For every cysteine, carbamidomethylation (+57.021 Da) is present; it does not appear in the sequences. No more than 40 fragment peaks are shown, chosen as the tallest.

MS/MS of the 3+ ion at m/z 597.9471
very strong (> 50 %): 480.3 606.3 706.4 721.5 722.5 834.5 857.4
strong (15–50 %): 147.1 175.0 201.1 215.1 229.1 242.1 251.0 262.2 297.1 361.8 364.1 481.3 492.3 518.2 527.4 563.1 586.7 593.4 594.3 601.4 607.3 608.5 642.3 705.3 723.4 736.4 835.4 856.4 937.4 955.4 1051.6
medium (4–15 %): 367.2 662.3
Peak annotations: no assignments
Plausible peptides: unassigned
Observed mass: 1790.819 Da

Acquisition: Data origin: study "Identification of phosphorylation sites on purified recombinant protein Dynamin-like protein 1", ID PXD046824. Sample: Homo sapiens. The study asks whether the mitochondrial fission GTPase Drp1 is phosphorylated at S579 by ERK2 kinase. Purified recombinant wild-type Drp1 or an S600D phosphomimetic mutant was phosphorylated in vitro by ERK2 and analysed by mass spectrometry to identify phosphorylation sites. Recorded on Orbitrap Fusion. Expect fragment mass errors of up to 0.5 m/z.